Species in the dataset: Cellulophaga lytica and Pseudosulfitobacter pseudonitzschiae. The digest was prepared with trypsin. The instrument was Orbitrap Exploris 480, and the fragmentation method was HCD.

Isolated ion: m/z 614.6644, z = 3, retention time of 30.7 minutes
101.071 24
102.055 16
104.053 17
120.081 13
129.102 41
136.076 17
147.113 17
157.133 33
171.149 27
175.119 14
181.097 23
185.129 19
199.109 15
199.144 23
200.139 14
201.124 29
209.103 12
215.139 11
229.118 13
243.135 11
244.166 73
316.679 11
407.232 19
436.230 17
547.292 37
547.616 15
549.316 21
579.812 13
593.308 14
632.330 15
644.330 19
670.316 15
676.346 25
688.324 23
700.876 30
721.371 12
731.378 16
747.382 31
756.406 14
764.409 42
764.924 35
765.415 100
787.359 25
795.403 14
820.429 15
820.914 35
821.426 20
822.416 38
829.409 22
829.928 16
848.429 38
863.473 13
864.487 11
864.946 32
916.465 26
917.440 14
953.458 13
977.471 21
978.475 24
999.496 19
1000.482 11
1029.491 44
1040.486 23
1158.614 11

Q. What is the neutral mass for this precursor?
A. 1840.971 Da [(m/z − 1.00728) × 3].

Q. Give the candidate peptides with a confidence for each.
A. LAQELEELGKVEQMPK, probability 0.99

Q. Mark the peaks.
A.
- y(2), 244.166
- y(1)-H2O, 129.102
- b(15)^2, 848.429
- b(10)-H2O^2, 547.292
- y(14)-NH3^2, 820.914
- a(2), 157.133
- y(15)^2, 864.946
- y(12)^2, 700.876
- Q immonium, 101.071
- b(2), 185.129
- y(11)^2, 644.330
- y(1), 147.113
- M immonium, 104.053
- E immonium, 102.055
- y(6), 731.378
- y(14)-H2O^2, 820.429
- y(10)^2, 579.812
- y(10), 1158.614
Probable second peptide in the scan: NSKDGVSLSMTQWYPK, 3+, precursor 614.30. Ions: y(3) 407.232, y(4) 593.308, b(7) 688.324, y(5) 721.371, y(6) 822.416, y(7) 953.458, y(8) 1040.486